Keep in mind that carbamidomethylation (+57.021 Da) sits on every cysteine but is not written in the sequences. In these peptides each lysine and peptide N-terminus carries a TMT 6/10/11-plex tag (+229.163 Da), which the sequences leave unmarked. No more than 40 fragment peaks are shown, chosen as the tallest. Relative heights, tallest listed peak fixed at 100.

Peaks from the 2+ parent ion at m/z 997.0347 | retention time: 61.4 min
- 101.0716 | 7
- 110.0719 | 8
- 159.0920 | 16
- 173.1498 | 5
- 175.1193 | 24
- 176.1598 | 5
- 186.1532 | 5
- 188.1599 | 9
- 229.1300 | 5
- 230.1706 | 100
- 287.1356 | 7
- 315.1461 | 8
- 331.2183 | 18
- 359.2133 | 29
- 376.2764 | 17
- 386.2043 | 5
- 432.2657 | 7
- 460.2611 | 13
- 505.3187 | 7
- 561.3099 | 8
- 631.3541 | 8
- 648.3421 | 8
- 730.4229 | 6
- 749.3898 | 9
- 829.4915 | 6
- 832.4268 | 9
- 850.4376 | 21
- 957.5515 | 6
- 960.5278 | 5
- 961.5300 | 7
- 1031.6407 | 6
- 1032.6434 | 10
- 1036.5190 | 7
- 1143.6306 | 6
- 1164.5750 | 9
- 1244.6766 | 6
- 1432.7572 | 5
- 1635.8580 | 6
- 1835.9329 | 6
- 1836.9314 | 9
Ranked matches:
1) ETTSTTWQVVSQAVAR [near certain, 99%]
PTMs: only the fixed ones; Theoretical neutral mass: 1992.0479 Da; Cleavages seen: 11 of 15; Protein: Titin (Ttn, A2ASS6); Taxon: Mus musculus; Residues whose order the peaks leave open: S11-A15
Peak labels: 175.12 = y1 | 631.35 = y6 | 730.42 = y7 | 829.49 = y8 | 957.55 = y9 | 1143.63 = y10 | 1244.68 = y11 | 1432.76 = y13 | 359.21 = b1 | 460.26 = b2 | 561.31 = b3 | 648.34 = b4 | 749.39 = b5 | 850.44 = b6 | 1036.52 = b7 | 1164.58 = b8 | 229.13 = y2-NH3 | 832.43 = b6-H2O | 331.22 = a1 | 432.27 = a2 | 287.14 = internal SQA | 315.15 = internal WQ | 386.20 = internal VSQA | 101.07 = imm. Q | 159.09 = imm. W | 230.17 = tag ion

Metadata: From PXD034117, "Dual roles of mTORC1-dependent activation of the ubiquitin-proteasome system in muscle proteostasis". The analysed material came from Mus musculus. Recorded for this sample: material: skeletal muscle. Cleaved with trypsin. Analysis was carried out on Q Exactive HF.